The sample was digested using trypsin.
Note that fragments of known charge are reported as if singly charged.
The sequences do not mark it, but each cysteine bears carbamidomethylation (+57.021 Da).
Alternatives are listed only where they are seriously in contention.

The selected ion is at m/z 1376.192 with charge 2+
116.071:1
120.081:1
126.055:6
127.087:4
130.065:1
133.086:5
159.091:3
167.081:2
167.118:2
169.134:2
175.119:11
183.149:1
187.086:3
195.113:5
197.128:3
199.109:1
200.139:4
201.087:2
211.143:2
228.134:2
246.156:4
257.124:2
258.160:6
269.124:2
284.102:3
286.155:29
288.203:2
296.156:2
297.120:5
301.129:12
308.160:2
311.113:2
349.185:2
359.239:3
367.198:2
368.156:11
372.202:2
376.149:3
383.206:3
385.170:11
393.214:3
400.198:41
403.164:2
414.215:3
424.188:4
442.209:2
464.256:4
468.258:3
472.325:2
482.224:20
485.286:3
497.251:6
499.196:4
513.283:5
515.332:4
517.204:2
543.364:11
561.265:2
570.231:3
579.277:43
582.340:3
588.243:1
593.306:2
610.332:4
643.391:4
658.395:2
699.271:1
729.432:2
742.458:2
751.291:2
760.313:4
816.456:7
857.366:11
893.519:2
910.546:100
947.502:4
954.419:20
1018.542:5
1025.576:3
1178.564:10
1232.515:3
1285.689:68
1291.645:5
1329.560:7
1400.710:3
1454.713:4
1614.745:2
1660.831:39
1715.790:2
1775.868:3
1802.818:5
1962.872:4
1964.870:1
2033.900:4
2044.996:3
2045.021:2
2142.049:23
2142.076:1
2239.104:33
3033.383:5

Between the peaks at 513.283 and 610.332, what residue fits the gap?
Spacing 97.049 -> proline (P), residue mass 97.053.

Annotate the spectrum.
y1	175.119
y2	288.203
y5	515.332
y6	643.391
y7	742.458
y9	910.546
y10	1025.576
y12	1285.689
y13	1400.710
y15	1660.831
y16	1775.868
y19	2044.996
y20	2142.049
y21	2239.104
b2	286.155
b3	400.198
b4	513.283
b5	610.332
y9-NH3	893.519
b5-NH3	593.306
a2	258.160
a3	372.202
a4	485.286
a5	582.340
internal-PP-CO	167.118
internal-LP-CO	183.149
internal-PP	195.113
internal-PT	199.109
internal-NL-CO	200.139
internal-LP	211.143
internal-NL	228.134
internal-QGA	257.124
internal-WN	301.129
internal-PPTA	367.198
internal-DPY	376.149
internal-PTAD	385.170
internal-PPPT	393.214
internal-WNL	414.215
internal-PPTAD	482.224
internal-PPPTAD	579.277
internal-PYDPYD	751.291
imm(W)	159.091

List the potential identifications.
{"VWNLPPPTADPYDPYDPAVQGAVLR": "99%"}

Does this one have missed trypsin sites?
The peptide contains none.

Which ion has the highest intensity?
mz=910.546; ion=y9; description=the last 9 residues (PAVQGAVLR), charge 1+